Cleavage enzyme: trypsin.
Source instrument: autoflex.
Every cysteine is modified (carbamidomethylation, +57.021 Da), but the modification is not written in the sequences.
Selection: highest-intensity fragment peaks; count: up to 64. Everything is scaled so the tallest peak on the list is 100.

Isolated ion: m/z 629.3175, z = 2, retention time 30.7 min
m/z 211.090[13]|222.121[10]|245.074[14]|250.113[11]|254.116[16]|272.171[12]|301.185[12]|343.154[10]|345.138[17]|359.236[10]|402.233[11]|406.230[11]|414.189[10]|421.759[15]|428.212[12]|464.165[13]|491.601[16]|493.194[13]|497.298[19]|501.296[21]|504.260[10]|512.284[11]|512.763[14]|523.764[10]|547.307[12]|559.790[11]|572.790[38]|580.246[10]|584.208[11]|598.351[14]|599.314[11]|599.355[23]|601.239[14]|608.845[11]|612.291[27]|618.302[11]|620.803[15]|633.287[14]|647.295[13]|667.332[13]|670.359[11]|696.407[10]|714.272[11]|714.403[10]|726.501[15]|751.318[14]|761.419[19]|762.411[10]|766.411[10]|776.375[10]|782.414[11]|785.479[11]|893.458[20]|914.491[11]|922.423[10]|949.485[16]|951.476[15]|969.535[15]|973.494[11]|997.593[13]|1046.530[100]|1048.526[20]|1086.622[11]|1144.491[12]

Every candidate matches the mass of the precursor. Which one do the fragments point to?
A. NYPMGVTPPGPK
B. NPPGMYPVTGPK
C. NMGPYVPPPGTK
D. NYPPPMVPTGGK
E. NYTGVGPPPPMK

Candidate B, NPPGMYPVTGPK. For the b and y ions, the match counts are 1 for A, 8 for B, 1 for C, 0 for D and 0 for E.

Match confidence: 0.99
Marked peaks: 301.185 -> y3, 402.233 -> y4, 501.296 -> y5, 598.351 -> y6, 761.419 -> y7, 949.485 -> y9, 1046.530 -> y10, 523.764 -> y10++, 620.803 -> prec-NH3++